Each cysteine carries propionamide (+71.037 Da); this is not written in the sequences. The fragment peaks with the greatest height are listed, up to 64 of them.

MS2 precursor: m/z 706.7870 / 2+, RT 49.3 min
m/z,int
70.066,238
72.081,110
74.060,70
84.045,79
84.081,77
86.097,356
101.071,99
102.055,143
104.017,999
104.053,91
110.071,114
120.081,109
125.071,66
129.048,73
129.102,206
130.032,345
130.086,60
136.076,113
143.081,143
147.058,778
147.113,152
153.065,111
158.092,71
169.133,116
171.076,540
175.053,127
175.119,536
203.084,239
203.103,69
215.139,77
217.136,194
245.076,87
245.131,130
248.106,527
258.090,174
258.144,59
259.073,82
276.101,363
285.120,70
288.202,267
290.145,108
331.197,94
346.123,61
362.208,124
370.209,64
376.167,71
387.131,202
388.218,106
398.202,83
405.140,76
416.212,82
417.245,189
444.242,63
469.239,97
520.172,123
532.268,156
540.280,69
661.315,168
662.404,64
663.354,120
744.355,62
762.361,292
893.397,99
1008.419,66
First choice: CTEDMTEDELR (secure)
PTMs: only the fixed ones; Chemical formula: C54H89N15O25S2; Monoisotopic mass: 1411.5595 Da; Precursor mass error: -0.1 ppm; Matched intensity: 46%; Protein match: TAR DNA-binding protein 43 (TARDBP, Q13148); Residues: 198-208; Residues whose order the peaks leave open: C1-T2
Labelled peaks: 147.058: a1; 175.119: y1; 248.106: a2; 276.101: b2; 86.097: imm L/I; 762.361: y6; 288.202: y2; 387.131: b3-H2O; 417.245: y3; 258.090: b2-H2O; 661.315: y5; 532.268: y4; 102.055: imm E; 520.172: b4; 893.397: y7; 104.053: imm M; 245.076: int. ED; 84.045: imm E-H2O; 405.140: b3; 158.092: y1-NH3; 74.060: imm T; 1008.419: y8; 744.355: y6-H2O; 346.123: int. TED

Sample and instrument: Source species: Homo sapiens. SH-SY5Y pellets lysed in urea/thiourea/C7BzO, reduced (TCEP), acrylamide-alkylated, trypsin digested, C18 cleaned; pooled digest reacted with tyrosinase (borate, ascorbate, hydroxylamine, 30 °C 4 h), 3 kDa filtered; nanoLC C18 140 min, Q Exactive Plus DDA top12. The peptides come from proteins digested with trypsin.